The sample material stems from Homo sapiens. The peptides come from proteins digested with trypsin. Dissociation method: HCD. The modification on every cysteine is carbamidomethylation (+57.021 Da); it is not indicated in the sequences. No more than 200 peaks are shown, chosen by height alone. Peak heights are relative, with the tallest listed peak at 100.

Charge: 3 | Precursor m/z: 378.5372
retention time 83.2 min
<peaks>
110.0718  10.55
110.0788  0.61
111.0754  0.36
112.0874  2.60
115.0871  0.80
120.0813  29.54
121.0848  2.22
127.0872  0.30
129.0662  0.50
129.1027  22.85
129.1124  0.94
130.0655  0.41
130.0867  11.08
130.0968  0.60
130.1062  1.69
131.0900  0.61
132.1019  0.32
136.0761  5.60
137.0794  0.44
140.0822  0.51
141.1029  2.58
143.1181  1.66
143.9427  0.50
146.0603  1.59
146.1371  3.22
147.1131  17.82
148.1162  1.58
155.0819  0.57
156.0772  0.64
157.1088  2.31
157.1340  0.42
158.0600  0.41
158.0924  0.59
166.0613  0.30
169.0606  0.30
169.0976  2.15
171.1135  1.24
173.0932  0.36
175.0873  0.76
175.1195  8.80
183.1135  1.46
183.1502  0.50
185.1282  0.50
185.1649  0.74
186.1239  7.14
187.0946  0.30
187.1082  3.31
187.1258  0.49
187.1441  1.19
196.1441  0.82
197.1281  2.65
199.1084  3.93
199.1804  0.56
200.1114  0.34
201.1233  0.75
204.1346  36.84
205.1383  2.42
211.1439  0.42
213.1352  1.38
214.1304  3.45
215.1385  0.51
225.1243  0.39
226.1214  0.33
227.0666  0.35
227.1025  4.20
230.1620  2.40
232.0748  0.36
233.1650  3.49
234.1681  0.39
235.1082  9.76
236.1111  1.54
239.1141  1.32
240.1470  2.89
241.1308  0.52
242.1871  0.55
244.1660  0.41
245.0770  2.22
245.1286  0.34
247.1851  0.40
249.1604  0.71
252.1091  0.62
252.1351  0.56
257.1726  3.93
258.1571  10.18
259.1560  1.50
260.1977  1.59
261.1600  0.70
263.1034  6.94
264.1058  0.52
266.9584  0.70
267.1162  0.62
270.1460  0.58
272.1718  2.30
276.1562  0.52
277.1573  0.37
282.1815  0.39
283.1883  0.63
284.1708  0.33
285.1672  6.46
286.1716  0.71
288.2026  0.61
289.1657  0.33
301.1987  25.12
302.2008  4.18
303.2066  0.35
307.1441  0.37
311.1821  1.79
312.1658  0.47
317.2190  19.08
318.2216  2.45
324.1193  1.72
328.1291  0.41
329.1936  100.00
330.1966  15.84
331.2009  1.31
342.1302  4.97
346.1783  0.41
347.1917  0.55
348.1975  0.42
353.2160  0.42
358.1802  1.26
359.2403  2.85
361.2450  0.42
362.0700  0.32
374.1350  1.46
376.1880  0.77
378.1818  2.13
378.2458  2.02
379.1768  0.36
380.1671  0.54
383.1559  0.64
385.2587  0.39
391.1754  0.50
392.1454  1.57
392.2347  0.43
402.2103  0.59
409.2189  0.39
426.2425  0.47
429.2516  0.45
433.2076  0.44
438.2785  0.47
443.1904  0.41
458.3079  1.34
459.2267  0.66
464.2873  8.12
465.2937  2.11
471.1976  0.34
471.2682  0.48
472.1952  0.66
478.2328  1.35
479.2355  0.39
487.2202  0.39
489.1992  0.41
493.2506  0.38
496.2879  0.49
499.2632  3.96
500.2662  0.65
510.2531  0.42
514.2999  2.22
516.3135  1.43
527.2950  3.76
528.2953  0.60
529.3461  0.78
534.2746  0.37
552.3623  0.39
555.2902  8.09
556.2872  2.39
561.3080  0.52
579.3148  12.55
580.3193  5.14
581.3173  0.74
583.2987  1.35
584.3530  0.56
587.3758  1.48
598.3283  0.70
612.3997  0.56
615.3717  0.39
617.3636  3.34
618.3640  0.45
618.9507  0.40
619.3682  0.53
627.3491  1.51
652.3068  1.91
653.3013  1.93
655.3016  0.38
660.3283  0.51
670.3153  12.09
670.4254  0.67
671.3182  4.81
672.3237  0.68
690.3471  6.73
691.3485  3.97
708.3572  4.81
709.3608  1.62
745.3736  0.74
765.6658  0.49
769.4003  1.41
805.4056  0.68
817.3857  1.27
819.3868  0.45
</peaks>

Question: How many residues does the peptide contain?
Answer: A total of 10 residues.

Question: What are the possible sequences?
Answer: RTAPEDFLGK
Estimated confidence: 99%
Alternatives: none in contention

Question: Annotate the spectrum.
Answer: y1+ 147.1131, y2+ 204.1346, y3+ 317.2190, y4+ 464.2873, y5+ 579.3148, y6+ 708.3572, y7+ 805.4056, b2+ 258.1571, b3+ 329.1936, b4+ 426.2425, b5+ 555.2902, b6+ 670.3153, b7+ 817.3857, y1-H2O+ 129.1027, y1-NH3+ 130.0867, y2-H2O+ 186.1239, y2-NH3+ 187.1082, y5-H2O+ 561.3080, y6-H2O+ 690.3471, b2-H2O+ 240.1470, b2-NH3+ 241.1308, b3-H2O+ 311.1821, b3-NH3+ 312.1658, b4-NH3+ 409.2189, b6-H2O+ 652.3068, a1+ 129.1124, a2+ 230.1620, a3+ 301.1987, a5+ 527.2950, internal AP-CO 141.1029, internal LG-CO 143.1181, internal TA-H2O 155.0819, internal AP 169.0976, internal LG 171.1135, internal TA 173.0932, internal PE-CO 199.1084, internal ED-H2O 227.0666, internal PE 227.1025, internal FL-CO 233.1650, internal DF-CO 235.1082, internal ED 245.0770, internal TAP-H2O 252.1351, internal FL 261.1600, internal DF 263.1034, internal TAP 270.1460, internal PED-H2O 324.1193, internal PED 342.1302, internal EDF-H2O 374.1350, internal DFL 376.1880, internal EDF 392.1454, internal DFLG 433.2076, internal PEDF 489.1992, immonium R-NH3 112.0874, immonium F 120.0813, immonium F iso1 121.0848, y1-NH3+ iso1 131.0900, y1+ iso1 148.1162, y2-H2O+ iso1 187.1258, internal PE-CO iso1 200.1114, y2+ iso1 205.1383, internal FL-CO iso1 234.1681, internal DF-CO iso1 236.1111, internal DF iso1 264.1058, a3+ iso1 302.2008, a3+ iso2 303.2066, y3+ iso1 318.2216, b3+ iso1 330.1966, b3+ iso2 331.2009, y4+ iso1 465.2937, a5+ iso1 528.2953, y5+ iso1 580.3193, y5+ iso2 581.3173, b6+ iso1 671.3182, b6+ iso2 672.3237, y6-H2O+ iso1 691.3485, y6+ iso1 709.3608